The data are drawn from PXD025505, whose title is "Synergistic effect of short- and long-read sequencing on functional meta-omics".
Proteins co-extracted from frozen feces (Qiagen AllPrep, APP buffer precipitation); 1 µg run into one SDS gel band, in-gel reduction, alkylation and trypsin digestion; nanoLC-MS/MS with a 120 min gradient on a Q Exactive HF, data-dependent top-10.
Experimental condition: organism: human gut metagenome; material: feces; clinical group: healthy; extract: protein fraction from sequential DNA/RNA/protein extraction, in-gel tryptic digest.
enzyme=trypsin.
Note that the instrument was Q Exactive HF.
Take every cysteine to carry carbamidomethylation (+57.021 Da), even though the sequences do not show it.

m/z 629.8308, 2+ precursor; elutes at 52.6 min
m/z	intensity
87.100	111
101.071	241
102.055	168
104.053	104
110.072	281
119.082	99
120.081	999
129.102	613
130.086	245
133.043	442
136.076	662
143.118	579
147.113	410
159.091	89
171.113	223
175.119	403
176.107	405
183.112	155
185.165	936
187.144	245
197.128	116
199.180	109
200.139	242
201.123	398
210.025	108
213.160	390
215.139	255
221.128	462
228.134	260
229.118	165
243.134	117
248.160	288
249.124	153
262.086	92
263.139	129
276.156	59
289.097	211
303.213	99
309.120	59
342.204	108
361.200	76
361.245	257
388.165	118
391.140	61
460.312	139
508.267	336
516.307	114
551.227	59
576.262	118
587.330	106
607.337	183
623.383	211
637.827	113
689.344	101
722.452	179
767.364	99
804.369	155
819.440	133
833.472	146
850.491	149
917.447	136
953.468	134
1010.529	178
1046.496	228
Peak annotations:
102.055	E immonium
129.102	y1-18
130.086	y1-17
147.113	y1
185.165	a2
213.160	b2
276.156	y2
342.204	b3
576.262	y5
689.344	y6
804.369	y7
917.447	y8
1046.496	y9
Best match: IVELDLNADEK
Probability correct: 99%
Could also be: none close
PTMs: none
Share of listed intensity explained: 25%
Bond coverage: 7 of 10
Residues whose order the peaks leave open: I1-V2, N7-D9